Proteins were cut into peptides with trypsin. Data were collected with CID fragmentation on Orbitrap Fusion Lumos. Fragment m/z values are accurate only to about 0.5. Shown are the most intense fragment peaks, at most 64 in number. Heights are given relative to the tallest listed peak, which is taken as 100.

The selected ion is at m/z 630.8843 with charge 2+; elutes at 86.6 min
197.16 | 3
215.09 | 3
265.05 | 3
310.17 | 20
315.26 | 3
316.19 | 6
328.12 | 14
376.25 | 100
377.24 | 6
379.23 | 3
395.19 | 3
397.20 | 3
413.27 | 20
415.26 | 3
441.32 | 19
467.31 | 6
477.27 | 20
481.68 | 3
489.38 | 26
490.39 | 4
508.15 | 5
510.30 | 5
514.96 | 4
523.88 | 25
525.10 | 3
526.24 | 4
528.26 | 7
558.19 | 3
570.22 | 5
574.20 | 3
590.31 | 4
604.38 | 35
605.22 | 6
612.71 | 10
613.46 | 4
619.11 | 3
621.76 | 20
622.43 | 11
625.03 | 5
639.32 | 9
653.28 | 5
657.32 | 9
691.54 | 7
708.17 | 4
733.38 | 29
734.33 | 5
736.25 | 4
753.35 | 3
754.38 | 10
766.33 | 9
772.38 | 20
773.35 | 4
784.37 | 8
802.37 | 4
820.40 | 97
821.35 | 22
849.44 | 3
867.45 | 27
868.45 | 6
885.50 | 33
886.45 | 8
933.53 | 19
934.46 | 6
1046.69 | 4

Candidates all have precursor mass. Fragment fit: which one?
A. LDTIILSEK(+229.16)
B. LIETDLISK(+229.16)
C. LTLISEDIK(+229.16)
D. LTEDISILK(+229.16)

C: LTLISEDIK(+229.16).

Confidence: high
Peaks accounted for:
197.16  b2-H2O
215.09  b2
310.17  b3-H2O
328.12  b3
376.25  y1
377.24  y1 isotope
413.27  a4
441.32  b4
467.31  y6++
489.38  y2
490.39  y2 isotope
510.30  b5-H2O
523.88  y7++
528.26  b5
604.38  y3
605.22  y3 isotope
621.76  p-H2O++
639.32  b6-H2O
657.32  b6
733.38  y4
734.33  y4 isotope
754.38  b7-H2O
772.38  b7
773.35  b7 isotope
802.37  y5-H2O
820.40  y5
821.35  y5 isotope
867.45  b8-H2O
868.45  b8-H2O isotope
885.50  b8
886.45  b8 isotope
933.53  y6
934.46  y6 isotope
1046.69  y7